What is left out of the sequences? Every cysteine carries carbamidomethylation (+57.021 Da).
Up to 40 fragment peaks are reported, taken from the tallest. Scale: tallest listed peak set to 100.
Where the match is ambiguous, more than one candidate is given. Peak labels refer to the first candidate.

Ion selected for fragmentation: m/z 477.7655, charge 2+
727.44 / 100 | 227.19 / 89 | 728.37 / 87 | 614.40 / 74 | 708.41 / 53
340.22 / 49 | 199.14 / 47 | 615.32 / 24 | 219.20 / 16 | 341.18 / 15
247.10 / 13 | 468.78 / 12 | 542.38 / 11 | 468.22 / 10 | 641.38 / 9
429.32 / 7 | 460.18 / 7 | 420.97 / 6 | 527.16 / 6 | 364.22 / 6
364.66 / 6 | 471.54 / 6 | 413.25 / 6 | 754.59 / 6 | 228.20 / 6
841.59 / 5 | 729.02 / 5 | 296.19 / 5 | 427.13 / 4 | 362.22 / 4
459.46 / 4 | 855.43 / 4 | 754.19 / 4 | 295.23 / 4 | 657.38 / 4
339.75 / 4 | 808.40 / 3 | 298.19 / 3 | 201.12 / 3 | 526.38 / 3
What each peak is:
199.14  a2
227.19  b2
298.19  b3
364.66  y6(2+)
468.78  parent-18(2+)
657.38  y5
728.37  y6
808.40  b7
841.59  y7
Possible sequences:
#1 LLAAYFEK - 0.65

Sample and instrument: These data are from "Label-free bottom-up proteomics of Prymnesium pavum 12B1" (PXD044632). Taxon: Prymnesium parvum. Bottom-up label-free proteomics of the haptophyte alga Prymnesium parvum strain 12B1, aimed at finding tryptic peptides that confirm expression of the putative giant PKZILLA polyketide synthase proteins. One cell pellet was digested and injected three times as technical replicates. The protease here was trypsin. The peptide ions were fragmented by CID; the mass spectrometer was Orbitrap Fusion. MS2 resolution: low (0.5 m/z tolerance).